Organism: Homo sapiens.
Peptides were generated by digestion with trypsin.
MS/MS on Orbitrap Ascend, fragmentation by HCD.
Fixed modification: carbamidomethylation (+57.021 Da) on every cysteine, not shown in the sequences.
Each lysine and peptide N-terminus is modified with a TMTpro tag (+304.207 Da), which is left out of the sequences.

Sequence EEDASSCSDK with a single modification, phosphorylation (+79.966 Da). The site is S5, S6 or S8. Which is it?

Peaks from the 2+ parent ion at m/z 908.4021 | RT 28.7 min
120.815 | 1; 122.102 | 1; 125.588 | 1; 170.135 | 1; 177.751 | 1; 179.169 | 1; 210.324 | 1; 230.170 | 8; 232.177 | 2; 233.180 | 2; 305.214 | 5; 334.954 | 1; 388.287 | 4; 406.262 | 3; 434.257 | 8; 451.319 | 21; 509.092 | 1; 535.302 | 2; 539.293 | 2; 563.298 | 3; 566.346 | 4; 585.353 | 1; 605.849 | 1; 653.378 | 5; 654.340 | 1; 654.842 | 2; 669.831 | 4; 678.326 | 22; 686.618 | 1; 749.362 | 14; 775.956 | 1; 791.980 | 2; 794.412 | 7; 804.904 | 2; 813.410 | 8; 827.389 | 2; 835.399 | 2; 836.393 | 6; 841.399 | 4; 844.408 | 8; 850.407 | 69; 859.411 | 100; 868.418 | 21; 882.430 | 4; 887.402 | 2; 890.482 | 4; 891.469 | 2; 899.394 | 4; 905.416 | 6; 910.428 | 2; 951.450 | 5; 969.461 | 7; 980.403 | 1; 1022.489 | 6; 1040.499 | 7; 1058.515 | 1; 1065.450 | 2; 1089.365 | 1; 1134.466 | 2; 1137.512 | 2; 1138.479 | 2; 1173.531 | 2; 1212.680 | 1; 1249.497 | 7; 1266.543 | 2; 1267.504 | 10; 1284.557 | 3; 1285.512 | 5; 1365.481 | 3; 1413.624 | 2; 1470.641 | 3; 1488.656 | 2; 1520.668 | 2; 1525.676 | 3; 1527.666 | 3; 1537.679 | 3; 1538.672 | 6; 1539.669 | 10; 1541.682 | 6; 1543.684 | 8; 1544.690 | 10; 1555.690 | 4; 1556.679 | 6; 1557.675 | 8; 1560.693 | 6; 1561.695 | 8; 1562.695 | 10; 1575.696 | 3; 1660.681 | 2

The position is S6, as in EEDASS[Phospho]CSDK. The assignment to S6 agrees with b5 at 836.393 and y5 at 980.403, while the assignment to S5 does not. A fit to y3 at 653.378 and y4 at 813.410 is obtained with S6 and not with S8.

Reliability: 99%
Fragment assignments: [(305.214, "whole tag"), (406.262, "a1"), (434.257, "b1"), (451.319, "y1"), (535.302, "a2"), (563.298, "b2"), (566.346, "y2"), (653.378, "y3"), (678.326, "b3"), (749.362, "b4"), (813.410, "y4"), (836.393, "b5"), (859.411, "prec-H3PO4(2+)"), (882.430, "y5-H3PO4"), (899.394, "prec-H2O(2+)"), (905.416, "b6-H3PO4"), (969.461, "y6-H3PO4"), (980.403, "y5"), (1040.499, "y7-H3PO4"), (1065.450, "b7-H3PO4"), (1138.479, "y7"), (1267.504, "b9-H3PO4"), (1284.557, "y9-H3PO4"), (1365.481, "b9")]